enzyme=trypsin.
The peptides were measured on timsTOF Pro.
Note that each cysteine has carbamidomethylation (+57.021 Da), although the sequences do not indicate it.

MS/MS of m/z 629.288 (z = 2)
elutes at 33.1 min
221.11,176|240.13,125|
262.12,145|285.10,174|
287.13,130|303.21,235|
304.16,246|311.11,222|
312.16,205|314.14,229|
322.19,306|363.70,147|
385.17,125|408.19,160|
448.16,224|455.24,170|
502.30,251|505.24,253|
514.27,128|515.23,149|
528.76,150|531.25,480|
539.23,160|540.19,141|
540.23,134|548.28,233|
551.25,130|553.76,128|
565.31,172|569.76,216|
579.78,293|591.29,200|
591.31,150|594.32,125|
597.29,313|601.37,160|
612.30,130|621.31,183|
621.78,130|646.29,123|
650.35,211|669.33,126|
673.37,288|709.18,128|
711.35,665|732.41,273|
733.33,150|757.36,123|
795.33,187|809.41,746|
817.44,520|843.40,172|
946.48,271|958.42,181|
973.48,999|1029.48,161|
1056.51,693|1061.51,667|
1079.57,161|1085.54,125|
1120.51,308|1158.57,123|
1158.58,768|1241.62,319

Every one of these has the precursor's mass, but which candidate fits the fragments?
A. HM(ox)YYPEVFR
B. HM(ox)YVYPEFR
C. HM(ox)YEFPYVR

B. Matched b and y ions: 5 for A, 7 for B and 4 for C.

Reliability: 0.99
Identified fragments:
| m/z | ion |
|---|---|
| 285.10 | b(2) |
| 322.19 | y(2) |
| 448.16 | b(3) |
| 531.25 | y(4)-NH3 |
| 548.28 | y(4) |
| 646.29 | b(5)-CH4SO |
| 711.35 | y(5) |
| 973.48 | y(7) |
| 1056.51 | y(8)-CH4SO |
| 1120.51 | y(8) |